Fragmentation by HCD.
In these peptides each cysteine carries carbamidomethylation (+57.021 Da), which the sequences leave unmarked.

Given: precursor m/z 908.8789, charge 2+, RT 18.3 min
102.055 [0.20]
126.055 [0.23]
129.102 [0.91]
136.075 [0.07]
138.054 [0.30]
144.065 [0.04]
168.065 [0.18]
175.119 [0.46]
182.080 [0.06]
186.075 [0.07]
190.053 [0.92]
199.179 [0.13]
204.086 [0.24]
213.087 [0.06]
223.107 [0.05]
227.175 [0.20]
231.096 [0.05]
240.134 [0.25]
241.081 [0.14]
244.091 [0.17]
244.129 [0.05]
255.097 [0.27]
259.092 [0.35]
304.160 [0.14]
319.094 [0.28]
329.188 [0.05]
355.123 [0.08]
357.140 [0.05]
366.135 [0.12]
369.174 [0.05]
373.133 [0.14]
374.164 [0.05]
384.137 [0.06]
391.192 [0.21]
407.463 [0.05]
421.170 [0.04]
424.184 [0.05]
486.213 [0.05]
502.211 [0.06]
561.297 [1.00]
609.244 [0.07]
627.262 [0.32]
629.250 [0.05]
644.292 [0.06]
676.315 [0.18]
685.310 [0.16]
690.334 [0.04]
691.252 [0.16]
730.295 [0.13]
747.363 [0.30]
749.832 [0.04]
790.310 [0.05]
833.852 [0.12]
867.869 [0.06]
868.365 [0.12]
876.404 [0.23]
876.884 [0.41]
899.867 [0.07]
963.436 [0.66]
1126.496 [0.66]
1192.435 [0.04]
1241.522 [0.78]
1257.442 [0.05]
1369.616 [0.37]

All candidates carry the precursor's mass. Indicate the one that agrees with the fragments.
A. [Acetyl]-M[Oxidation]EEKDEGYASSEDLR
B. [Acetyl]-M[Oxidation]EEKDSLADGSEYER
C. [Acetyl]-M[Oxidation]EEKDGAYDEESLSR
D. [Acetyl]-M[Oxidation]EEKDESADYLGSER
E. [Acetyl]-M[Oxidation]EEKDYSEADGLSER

E fits best. Series b and y, matched ions: 9 for A, 10 for B, 9 for C, 12 for D and 16 for E.

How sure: 0.99
Fragment ions: 175.12 = y1 | 304.16 = y2 | 391.19 = y3 | 561.30 = y5 | 676.32 = y6 | 747.36 = y7 | 876.40 = y8 | 963.44 = y9 | 1126.50 = y10 | 1241.52 = y11 | 1369.62 = y12 | 685.31 = y12++ | 749.83 = y13++ | 190.05 = b1 | 319.09 = b2 | 691.25 = b5 | 374.16 = y3-NH3 | 255.10 = b2-CH4SO | 384.14 = b3-CH4SO | 627.26 = b5-CH4SO | 899.87 = prec-H2O++ | 231.10 = int EE-CO | 241.08 = int EE-H2O | 244.09 = int ADG | 244.13 = int KD | 259.09 = int EE | 373.13 = int EADG | 502.21 = int EEKD | 102.06 = imm(E) | 136.08 = imm(Y)